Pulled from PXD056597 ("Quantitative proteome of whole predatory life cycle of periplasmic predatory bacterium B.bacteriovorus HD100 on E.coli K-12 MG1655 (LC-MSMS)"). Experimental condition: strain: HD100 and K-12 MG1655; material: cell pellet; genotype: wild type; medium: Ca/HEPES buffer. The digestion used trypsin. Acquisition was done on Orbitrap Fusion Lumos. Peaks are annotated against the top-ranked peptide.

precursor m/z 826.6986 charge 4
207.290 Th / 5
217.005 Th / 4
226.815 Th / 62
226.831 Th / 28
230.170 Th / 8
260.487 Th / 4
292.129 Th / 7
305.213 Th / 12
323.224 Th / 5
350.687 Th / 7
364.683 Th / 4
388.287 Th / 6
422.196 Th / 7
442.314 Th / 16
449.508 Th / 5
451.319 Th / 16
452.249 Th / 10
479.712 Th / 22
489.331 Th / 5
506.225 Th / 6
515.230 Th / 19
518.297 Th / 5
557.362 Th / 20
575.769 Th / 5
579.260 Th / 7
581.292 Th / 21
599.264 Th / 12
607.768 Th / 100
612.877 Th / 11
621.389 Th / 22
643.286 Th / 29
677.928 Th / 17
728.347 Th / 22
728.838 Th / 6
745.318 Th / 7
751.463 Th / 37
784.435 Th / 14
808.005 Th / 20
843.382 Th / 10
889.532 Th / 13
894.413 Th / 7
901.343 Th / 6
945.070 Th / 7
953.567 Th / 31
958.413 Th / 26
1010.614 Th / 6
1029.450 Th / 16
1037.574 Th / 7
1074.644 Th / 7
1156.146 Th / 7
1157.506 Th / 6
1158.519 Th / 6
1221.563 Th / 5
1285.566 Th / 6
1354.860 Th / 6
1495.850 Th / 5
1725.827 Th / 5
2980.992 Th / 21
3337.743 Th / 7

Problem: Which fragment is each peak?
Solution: 451.319 y1, 442.314 y2(2+), 557.362 y4(2+), 621.389 y5(2+), 1354.860 y6, 677.928 y6(2+), 751.463 y7(2+), 808.005 y8(2+), 889.532 y9(2+), 953.567 y11(2+), 452.249 b1, 581.292 b2, 843.382 b4, 958.413 b5, 1029.450 b6, 1157.506 b7, 1285.566 b9, 612.877 y5-NH3(2+), 894.413 b5-CH4SO, 1221.563 b9-CH4SO, 292.129 internal GAY, 305.213 cleaved tag, 1158.519 b7 13C

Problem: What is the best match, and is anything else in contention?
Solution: [+304.2071]-M[+15.9949]EFDDAQGALGAYLFLQTEK[+304.2071]K[+304.2071]
Certainty: confident, 99%
Other possibilities: none

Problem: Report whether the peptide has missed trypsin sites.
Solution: 1, C-terminal to K20.

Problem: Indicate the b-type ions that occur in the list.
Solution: b1, b2, b4, b5, b6, b7 and b9.

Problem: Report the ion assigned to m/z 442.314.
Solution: The peak at m/z 442.314 is assigned to y2(2+), which represents the last 2 residues (KK), charge 2+.

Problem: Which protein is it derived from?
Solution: Outer membrane protein beta-barrel domain-containing protein (Bd3340, Q6MI35), residues 47 to 67.